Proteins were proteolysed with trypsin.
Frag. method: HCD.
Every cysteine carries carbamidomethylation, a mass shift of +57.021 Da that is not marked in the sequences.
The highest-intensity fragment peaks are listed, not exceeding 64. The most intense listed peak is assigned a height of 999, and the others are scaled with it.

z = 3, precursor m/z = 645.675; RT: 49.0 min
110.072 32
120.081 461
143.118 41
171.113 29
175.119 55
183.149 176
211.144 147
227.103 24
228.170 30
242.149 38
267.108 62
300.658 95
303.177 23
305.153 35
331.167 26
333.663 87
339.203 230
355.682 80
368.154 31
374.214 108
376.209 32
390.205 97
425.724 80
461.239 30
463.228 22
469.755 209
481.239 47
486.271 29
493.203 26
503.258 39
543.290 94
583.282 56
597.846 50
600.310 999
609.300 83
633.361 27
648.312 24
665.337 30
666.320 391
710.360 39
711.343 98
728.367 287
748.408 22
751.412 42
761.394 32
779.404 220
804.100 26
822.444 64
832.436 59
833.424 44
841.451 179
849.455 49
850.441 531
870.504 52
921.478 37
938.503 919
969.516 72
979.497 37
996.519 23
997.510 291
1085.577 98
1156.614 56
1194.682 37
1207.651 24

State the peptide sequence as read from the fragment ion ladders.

The precursor is at m/z 645.675, its charge is 3+, and its neutral mass is 1934.003 Da.

y series, C-terminal end first, starting from the mass of water plus a proton (19.018):
y1 175.119: +156.101 = R
y2 303.177: +128.058 = Q
y3 374.214: +71.037 = A
y4 503.258: +129.044 = E
y5 600.310: +97.052 = P
y6 728.367: +128.057 = Q
y7 841.451: +113.084 = L/I
y8 938.503: +97.052 = P
y9 1085.577: +147.074 = F
y10 1156.614: +71.037 = A
MH+ exceeds the last y ion by 778.40, corresponding to a gap (residues unknown)

b series, reading in from the N-terminus, initial value a proton (1.007):
b2 267.108: +266.101 = a mass that would fit E + H
b3 368.154: +101.046 = T
b4 481.239: +113.085 = L/I
b5 609.300: +128.061 = Q
b6 666.320: +57.020 = G
b7 779.404: +113.084 = L/I
b8 850.441: +71.037 = A
b9 997.510: +147.069 = F
b11 1207.651: +210.141 = a mass that would fit L/I + P

Reading, N- to C-terminus: (266.101 Da)TLQGLAFPLQPEAQR (unresolved stretches are given as masses). L is written for L/I.

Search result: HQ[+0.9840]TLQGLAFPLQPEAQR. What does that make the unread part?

266.101: HQ[+0.9840], 266.102 by calculation
Total: 1934.001 Da calculated, 1934.003 Da from the precursor.

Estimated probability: 99%
Peak annotations: 110.072 [Imm-H]; 120.081 [Imm-F]; 143.118 [GL-CO internal]; 171.113 [GL internal]; 175.119 [y1]; 183.149 [PL-CO internal]; 211.144 [PL internal]; 227.103 [PE internal]; 242.149 [LQ internal]; 267.108 [b2]; 300.658 [y5++]; 303.177 [y2]; 305.153 [b5++]; 333.663 [b6++]; 339.203 [PLQ internal]; 355.682 [y6-H2O++]; 368.154 [b3]; 374.214 [y3]; 390.205 [b7++]; 425.724 [b8++]; 461.239 [y8-NH3++]; 463.228 [b4-H2O]; 469.755 [y8++]; 481.239 [b4]; 486.271 [FPLQ internal]; 503.258 [y4]; 543.290 [y9++]; 583.282 [y5-NH3]; 600.310 [y5]; 609.300 [b5]; 648.312 [b6-H2O]; 666.320 [b6]; 710.360 [y6-H2O]; 711.343 [y6-NH3]; 728.367 [y6]; 751.412 [a7]; 761.394 [b7-H2O]; 779.404 [b7]; 822.444 [a8]; 832.436 [b8-H2O]; 841.451 [y7]; 850.441 [b8]; 921.478 [y8-NH3]; 938.503 [y8]; 969.516 [a9]; 979.497 [b9-H2O]; 997.510 [b9]; 1085.577 [y9]; 1156.614 [y10]; 1207.651 [b11]